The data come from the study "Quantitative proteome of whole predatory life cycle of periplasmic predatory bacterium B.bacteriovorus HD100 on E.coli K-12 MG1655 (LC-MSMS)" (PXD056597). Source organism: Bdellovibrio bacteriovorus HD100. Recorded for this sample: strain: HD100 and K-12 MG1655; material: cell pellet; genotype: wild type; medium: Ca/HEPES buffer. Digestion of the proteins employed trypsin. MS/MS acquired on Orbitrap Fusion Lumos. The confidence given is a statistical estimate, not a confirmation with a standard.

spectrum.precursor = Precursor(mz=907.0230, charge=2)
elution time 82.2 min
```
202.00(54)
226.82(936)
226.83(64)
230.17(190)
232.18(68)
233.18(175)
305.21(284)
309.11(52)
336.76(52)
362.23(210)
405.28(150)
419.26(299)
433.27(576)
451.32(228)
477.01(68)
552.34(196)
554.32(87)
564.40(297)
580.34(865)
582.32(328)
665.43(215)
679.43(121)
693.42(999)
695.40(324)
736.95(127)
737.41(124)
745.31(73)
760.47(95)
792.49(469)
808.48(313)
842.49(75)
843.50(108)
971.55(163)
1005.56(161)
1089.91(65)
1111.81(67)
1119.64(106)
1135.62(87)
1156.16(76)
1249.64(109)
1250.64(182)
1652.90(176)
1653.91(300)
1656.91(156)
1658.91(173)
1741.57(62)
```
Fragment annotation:
b2 582.32
b3 695.40
b4 808.48
b1 419.26
y2 564.40
intact tag 305.21
y1 451.32
b5 971.55
y5 1005.56
y3 679.43
b7 1249.64
a2 554.32
y4 842.49
Interpretation: (+304.21)-NYILYYDLK(+304.21) (0.99)
Mods: a TMTpro tag on the N-terminus and a TMTpro tag on K9 | Molecular formula: C75[13C]14H135N13[15N]4O22 | Precursor mass error: -0.2 ppm | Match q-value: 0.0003 | Species: Bdellovibrio bacteriovorus | Measured neutral mass: 1812.031 Da | Stretches of unproven order: none